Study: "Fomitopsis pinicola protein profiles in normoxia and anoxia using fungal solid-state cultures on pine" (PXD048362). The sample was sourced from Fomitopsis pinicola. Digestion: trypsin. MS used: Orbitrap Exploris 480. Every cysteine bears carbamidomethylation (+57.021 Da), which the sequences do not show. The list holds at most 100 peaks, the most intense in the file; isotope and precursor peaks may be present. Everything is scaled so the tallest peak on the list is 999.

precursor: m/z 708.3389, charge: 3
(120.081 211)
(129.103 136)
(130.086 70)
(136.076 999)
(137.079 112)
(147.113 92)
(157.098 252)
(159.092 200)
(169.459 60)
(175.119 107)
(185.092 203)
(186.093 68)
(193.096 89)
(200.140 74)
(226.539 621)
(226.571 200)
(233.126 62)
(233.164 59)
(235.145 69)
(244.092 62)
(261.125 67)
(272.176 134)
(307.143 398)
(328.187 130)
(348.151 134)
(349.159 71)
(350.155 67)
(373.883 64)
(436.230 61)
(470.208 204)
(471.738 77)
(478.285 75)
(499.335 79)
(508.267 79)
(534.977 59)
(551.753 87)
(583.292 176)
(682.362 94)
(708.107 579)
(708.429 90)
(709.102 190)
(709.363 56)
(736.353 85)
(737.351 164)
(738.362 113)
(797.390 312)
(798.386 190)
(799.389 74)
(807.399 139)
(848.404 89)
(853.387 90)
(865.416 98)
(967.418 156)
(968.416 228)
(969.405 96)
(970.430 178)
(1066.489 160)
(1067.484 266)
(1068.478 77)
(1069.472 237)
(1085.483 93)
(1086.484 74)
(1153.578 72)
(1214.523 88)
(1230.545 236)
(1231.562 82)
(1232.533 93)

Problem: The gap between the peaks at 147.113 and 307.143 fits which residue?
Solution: Spacing 160.030 -> cysteine (C) with carbamidomethylation, residue mass 160.031.

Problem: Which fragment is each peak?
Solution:
m/z 129.103: y1-H2O
m/z 130.086: y1-NH3
m/z 136.076: imm(Y)
m/z 137.079: imm(Y) 13C
m/z 147.113: y1
m/z 159.092: imm(W)
m/z 272.176: a2
m/z 307.143: y2
m/z 328.187: int. IDV
m/z 436.230: int. IAHN
m/z 470.208: y3
m/z 508.267: b4
m/z 583.292: y4
m/z 682.362: y5
m/z 797.390: y6
m/z 798.386: y6 13C
m/z 799.389: y6 13C2
m/z 807.399: b8
m/z 1067.484: b10-H2O
m/z 1085.483: b10
m/z 1086.484: b10 13C

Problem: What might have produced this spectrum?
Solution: WIAHNGAGYDQIDVLYCK
Probability: 98%

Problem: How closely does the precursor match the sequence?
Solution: m/z calculated: 708.3387. Resulting error: +0.3 ppm.

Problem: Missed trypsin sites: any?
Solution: Zero missed sites.

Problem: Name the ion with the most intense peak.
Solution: The ion at m/z 136.076 is imm(Y), corresponding to the immonium ion of tyrosine.